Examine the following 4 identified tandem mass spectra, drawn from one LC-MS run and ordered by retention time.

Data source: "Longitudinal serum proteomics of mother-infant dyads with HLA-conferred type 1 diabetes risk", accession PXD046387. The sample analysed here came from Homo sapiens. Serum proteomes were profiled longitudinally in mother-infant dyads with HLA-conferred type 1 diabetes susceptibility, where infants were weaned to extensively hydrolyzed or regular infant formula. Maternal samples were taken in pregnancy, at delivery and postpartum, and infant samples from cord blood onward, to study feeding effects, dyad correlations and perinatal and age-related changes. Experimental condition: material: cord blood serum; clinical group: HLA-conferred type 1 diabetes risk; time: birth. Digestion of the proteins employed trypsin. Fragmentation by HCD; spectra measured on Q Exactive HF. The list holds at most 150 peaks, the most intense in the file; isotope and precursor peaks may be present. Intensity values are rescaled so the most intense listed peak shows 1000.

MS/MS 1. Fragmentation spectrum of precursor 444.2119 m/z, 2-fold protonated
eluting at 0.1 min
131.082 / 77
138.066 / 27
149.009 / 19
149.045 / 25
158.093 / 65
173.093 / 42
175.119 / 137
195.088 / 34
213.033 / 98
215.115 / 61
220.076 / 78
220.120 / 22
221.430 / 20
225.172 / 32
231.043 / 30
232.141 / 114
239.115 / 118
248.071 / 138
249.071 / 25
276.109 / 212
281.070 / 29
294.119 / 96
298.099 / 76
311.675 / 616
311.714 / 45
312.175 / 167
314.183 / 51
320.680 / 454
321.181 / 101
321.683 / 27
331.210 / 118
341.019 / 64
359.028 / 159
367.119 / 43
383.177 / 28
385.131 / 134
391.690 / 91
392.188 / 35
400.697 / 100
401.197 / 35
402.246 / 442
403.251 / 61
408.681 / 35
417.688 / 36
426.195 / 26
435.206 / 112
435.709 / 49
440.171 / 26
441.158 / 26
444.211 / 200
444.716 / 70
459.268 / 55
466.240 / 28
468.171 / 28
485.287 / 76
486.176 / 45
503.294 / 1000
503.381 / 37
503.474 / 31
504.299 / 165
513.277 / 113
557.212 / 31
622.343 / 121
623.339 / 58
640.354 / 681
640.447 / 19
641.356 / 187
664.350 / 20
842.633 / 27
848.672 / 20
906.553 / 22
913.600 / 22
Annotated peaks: 175.119 (y1 +R), 232.141 (y2 +G), 331.210 (y3 +V), 402.246 (y4 +A), 503.294 (y5 +T), 640.354 (y6 +H), 320.680 (y6^2), 400.697 (y7^2 +C(+57.02)), 248.071 (b2 +SC(+57.02)), 385.131 (b3 +H), 486.176 (b4 +T), 557.212 (b5 +A), 158.093 (y1-17), 215.115 (y2-17), 314.183 (y3-17), 485.287 (y5-18), 622.343 (y6-18), 311.675 (y6-18^2), 391.690 (y7-18^2), 367.119 (b3-18), 468.171 (b4-18), 220.076 (a2), 435.206 (p-18^2), 444.211 (p^2), 173.093 (internal TA), 239.115 (internal HT), 298.099 (internal C(+57.02)H), 312.175 (y6-18^2 M+1), 321.181 (y6^2 M+1), 321.683 (y6^2 M+2), 392.188 (y7-18^2 M+1), 401.197 (y7^2 M+1), 403.251 (y4 M+1), 435.709 (p-18^2 M+1), 444.716 (p^2 M+1), 504.299 (y5 M+1), 641.356 (y6 M+1)
Ranked matches:
- SC(+57.02)HTAVGR, confident, 99%
Modifications: carbamidomethylation on C2
Precursor mass error: +1.5 ppm
Cleavages seen: 7 of 7
Protein: Serotransferrin (TF, P02787)

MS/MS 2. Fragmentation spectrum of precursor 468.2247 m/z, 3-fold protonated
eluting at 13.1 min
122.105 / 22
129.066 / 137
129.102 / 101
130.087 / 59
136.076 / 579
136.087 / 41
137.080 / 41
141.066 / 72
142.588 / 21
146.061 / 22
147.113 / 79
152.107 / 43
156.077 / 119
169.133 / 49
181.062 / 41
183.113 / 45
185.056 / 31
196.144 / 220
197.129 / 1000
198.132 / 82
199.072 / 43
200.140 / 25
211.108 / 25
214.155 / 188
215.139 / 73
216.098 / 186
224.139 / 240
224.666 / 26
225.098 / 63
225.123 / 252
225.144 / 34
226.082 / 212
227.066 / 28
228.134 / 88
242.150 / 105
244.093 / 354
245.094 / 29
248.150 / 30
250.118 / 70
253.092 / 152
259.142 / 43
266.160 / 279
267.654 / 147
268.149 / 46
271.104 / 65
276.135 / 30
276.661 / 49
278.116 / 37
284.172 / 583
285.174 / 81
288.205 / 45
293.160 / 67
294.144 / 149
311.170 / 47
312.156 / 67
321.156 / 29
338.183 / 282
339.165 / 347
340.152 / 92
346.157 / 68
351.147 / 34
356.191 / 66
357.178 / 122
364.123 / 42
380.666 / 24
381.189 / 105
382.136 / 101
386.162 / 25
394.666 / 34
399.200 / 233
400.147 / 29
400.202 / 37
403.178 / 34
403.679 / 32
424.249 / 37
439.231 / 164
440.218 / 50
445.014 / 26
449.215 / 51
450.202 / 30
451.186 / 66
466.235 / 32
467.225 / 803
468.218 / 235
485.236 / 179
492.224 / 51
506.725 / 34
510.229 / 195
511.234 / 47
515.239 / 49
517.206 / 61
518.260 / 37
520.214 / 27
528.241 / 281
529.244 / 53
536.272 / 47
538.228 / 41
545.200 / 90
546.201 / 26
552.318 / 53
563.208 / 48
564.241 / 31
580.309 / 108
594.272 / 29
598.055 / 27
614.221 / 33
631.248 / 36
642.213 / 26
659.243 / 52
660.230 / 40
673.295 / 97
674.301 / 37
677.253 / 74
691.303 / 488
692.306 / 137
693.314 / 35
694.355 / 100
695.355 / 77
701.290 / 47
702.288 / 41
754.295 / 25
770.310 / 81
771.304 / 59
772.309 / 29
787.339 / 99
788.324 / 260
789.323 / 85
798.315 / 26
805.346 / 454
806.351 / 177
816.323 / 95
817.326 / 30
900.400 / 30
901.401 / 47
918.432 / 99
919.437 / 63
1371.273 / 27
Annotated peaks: 147.113 (y1 +K), 284.172 (y2 +H), 142.588 (y2^2), 399.200 (y3 +D), 528.241 (y4 +E), 691.303 (y5 +Y), 346.157 (y5^2), 805.346 (y6 +N), 403.178 (y6^2), 918.432 (y7 +I), 242.150 (b2 +QL), 356.191 (b3 +N), 485.236 (b4 +E), 129.102 (y1-18), 130.087 (y1-17), 266.160 (y2-18), 381.189 (y3-18), 510.229 (y4-18), 673.295 (y5-18), 787.339 (y6-18), 788.324 (y6-17), 394.666 (y6-17^2), 901.401 (y7-17), 515.239 (y8-18^2), 224.139 (b2-18), 225.123 (b2-17), 338.183 (b3-18), 339.165 (b3-17), 580.309 (b5-18), 694.355 (b6-18), 214.155 (a2), 200.140 (internal LN-28), 216.098 (internal NE-28), 225.098 (internal DH-28), 226.082 (internal NE-18), 228.134 (internal LN), 244.093 (internal NE), 250.118 (internal NY-28), 253.092 (internal DH), 278.116 (internal NY), 357.178 (internal LNE), 364.123 (internal EDH-18), 382.136 (internal EDH), 545.200 (internal YEDH), 136.076 (immonium Y), 137.080 (immonium Y M+1), 245.094 (internal NE M+1), 285.174 (y2 M+1), 400.202 (y3 M+1), 403.679 (y6^2 M+1), 511.234 (y4-18 M+1), 529.244 (y4 M+1), 546.201 (internal YEDH M+1), 674.301 (y5-18 M+1), 692.306 (y5 M+1), 693.314 (y5 M+2), 695.355 (b6-18 M+1), 789.323 (y6-17 M+1), 806.351 (y6 M+1), 919.437 (y7 M+1)
Ranked matches:
- QLNEINYEDHK, confident, 99%
Modifications: none
Precursor mass error: -0.1 ppm
Cleavages seen: 9 of 10
Protein: Complement factor B (CFB, P00751)

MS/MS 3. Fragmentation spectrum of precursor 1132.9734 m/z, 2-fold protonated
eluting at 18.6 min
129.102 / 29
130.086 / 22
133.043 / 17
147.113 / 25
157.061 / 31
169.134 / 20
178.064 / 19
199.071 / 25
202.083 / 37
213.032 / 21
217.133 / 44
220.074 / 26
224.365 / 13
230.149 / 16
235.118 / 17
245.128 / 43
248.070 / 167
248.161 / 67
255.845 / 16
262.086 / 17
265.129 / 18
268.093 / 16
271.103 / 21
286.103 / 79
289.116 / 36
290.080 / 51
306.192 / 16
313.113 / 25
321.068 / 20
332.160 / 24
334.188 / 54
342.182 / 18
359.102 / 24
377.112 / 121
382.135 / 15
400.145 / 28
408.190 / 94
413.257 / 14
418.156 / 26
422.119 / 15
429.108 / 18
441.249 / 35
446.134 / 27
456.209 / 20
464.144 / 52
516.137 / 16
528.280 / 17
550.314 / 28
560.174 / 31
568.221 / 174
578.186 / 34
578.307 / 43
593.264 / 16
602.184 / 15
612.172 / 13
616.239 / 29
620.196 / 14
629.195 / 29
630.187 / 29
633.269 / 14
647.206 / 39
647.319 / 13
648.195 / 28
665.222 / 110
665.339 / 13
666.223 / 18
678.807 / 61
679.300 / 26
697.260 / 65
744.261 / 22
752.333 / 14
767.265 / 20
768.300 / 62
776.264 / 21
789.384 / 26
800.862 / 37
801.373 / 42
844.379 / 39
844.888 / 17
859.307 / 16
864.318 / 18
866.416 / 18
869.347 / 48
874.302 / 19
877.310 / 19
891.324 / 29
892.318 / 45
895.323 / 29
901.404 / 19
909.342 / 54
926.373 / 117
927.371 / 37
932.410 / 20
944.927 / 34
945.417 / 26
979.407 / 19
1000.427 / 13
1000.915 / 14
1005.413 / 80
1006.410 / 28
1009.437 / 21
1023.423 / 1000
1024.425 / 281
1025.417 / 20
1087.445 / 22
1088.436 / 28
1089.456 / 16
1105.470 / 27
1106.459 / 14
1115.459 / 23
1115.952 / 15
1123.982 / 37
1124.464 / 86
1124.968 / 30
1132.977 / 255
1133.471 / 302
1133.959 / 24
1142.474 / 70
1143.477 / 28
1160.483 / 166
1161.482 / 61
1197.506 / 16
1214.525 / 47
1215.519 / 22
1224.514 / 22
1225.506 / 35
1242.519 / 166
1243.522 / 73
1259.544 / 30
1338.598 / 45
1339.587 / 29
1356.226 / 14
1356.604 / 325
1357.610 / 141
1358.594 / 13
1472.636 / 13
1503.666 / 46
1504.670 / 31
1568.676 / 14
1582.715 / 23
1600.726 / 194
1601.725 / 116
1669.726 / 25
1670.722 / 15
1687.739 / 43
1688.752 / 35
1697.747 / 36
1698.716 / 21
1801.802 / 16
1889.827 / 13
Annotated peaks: 147.113 (y1 +K), 248.161 (y2 +T), 408.190 (y3 +C(+57.02)), 568.221 (y4 +C(+57.02)), 697.260 (y5 +E), 768.300 (y6 +A), 869.347 (y7 +T), 926.373 (y8 +G), 1023.423 (y9 +P), 1160.483 (y10 +H), 1259.544 (y11 +V), 1356.604 (y12 +P), 678.807 (y12^2), 1503.666 (y13 +F), 752.333 (y13^2), 1600.726 (y14 +P), 800.862 (y14^2), 1687.739 (y15 +S), 844.379 (y15^2), 1801.802 (y16 +N), 901.404 (y16^2), 944.927 (y17^2 +S), 1009.437 (y18^2 +E), 1089.456 (y19^2 +C(+57.02)), 248.070 (b2 +SC(+57.02)), 377.112 (b3 +E), 464.144 (b4 +S), 578.186 (b5 +N), 665.222 (b6 +S), 909.342 (b8 +PF), 1105.470 (b10 +PV), 1242.519 (b11 +H), 1568.676 (b15), 129.102 (y1-18), 130.086 (y1-17), 230.149 (y2-18), 1005.413 (y9-18), 1142.474 (y10-18), 1338.598 (y12-18), 1582.715 (y14-18), 1669.726 (y15-18), 1000.427 (y18-18^2), 1000.915 (y18-17^2), 359.102 (b3-18), 446.134 (b4-18), 560.174 (b5-18), 647.206 (b6-18), 648.195 (b6-17), 744.261 (b7-18), 891.324 (b8-18), 892.318 (b8-17), 1087.445 (b10-18), 1088.436 (b10-17), 1224.514 (b11-18), 1225.506 (b11-17), 220.074 (a2), 1214.525 (a11), 1124.464 (p-17^2), 1132.977 (p^2), 202.083 (internal SN), 217.133 (internal PF-28), 235.118 (internal HP), 245.128 (internal PF), 262.086 (internal C(+57.02)T), 271.103 (internal SNS-18), 289.116 (internal SNS), 290.080 (internal C(+57.02)E), 321.068 (internal C(+57.02)C(+57.02)), 332.160 (internal SPF), 334.188 (internal PVH), 342.182 (internal PFP), 418.156 (internal ESNS), 422.119 (internal C(+57.02)C(+57.02)T), 441.249 (internal PFPV), 456.209 (internal PGTAE), 578.307 (internal PFPVH), 616.239 (internal PGTAEC(+57.02)), 133.043 (immonium C(cam)), 666.223 (b6 M+1), 844.888 (y15^2 M+1), 927.371 (y8 M+1), 1006.410 (y9-18 M+1), 1024.425 (y9 M+1), 1124.968 (p-17^2 M+1), 1133.471 (p^2 M+1), 1143.477 (y10-18 M+1), 1161.482 (y10 M+1), 1215.519 (a11 M+1), 1243.522 (b11 M+1), 1357.610 (y12 M+1), 1504.670 (y13 M+1), 1601.725 (y14 M+1), 1670.722 (y15-18 M+1), 1688.752 (y15 M+1)
Ranked matches:
- SC(+57.02)ESNSPFPVHPGTAEC(+57.02)C(+57.02)TK, confident, 99%
Modifications: carbamidomethylation on C2, carbamidomethylation on C17 and carbamidomethylation on C18
Precursor mass error: +1.2 ppm
Cleavages seen: 19 of 19
Protein: Vitamin D-binding protein (GC, P02774)

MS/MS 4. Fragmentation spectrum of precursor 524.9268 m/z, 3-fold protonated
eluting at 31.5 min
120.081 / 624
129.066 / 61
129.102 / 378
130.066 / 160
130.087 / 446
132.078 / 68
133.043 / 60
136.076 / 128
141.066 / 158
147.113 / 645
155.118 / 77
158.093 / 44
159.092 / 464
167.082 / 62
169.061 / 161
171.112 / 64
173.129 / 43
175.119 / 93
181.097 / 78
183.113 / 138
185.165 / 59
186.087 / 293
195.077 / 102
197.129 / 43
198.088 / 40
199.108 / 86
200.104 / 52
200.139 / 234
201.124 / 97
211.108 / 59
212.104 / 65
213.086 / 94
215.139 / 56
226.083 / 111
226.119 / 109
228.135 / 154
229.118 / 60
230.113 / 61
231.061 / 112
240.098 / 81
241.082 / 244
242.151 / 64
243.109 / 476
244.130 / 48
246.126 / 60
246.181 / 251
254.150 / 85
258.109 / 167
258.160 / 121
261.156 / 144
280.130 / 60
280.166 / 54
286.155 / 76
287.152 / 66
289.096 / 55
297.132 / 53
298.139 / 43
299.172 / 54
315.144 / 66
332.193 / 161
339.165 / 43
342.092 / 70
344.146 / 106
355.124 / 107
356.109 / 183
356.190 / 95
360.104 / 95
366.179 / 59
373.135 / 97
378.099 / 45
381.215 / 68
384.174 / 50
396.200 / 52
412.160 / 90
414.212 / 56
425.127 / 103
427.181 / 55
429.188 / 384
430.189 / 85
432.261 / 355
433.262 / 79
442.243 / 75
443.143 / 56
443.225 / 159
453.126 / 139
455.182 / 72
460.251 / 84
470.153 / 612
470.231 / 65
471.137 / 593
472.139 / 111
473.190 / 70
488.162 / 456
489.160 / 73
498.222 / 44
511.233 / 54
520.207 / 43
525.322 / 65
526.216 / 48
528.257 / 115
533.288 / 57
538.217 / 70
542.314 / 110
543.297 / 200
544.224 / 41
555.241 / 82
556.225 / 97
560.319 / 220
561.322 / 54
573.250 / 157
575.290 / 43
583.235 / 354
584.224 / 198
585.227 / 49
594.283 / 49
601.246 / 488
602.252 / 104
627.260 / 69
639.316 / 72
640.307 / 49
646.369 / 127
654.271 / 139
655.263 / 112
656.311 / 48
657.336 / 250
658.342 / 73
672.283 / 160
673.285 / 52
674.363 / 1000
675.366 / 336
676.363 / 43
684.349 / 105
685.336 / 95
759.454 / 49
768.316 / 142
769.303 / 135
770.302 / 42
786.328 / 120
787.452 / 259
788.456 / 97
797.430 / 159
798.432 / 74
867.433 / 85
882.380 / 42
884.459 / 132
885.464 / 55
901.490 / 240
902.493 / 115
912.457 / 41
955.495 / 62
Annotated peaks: 147.113 (y1 +K), 246.181 (y2 +V), 432.261 (y3 +W), 560.319 (y4 +Q), 674.363 (y5 +N), 787.452 (y6 +I), 901.490 (y7 +N), 258.109 (b2 +QE), 373.135 (b3 +D), 488.162 (b4 +D), 601.246 (b5 +L), 672.283 (b6 +A), 786.328 (b7 +N), 129.102 (y1-18), 130.087 (y1-17), 543.297 (y4-17), 657.336 (y5-17), 884.459 (y7-17), 955.495 (y8-17), 240.098 (b2-18), 241.082 (b2-17), 355.124 (b3-18), 356.109 (b3-17), 470.153 (b4-18), 471.137 (b4-17), 583.235 (b5-18), 584.224 (b5-17), 654.271 (b6-18), 655.263 (b6-17), 768.316 (b7-18), 769.303 (b7-17), 882.380 (b8-17), 230.113 (a2), 573.250 (a5), 158.093 (internal AN-28), 186.087 (internal AN), 200.139 (internal NI-28), 201.124 (internal DL-28), 228.135 (internal NI), 229.118 (internal DL), 231.061 (internal DD), 243.109 (internal NQ), 258.160 (internal WV-28), 286.155 (internal WV), 287.152 (internal QW-28), 299.172 (internal LAN), 315.144 (internal QW), 342.092 (internal EDD-18), 344.146 (internal DDL), 360.104 (internal EDD), 414.212 (internal QWV), 429.188 (internal NQW), 473.190 (internal EDDL), 528.257 (internal NQWV), 159.092 (immonium W), 430.189 (internal NQW M+1), 433.262 (y3 M+1), 472.139 (b4-17 M+1), 561.322 (y4 M+1), 585.227 (b5-17 M+1), 602.252 (b5 M+1), 658.342 (y5-17 M+1), 673.285 (b6 M+1), 675.366 (y5 M+1), 676.363 (y5 M+2), 770.302 (b7-17 M+1), 788.456 (y6 M+1), 885.464 (y7-17 M+1), 902.493 (y7 M+1)
Ranked matches:
- QEDDLANINQWVK, confident, 99%
Modifications: none
Precursor mass error: +0.4 ppm
Cleavages seen: 11 of 12
Protein: Alpha-2-antiplasmin (SERPINF2, P08697)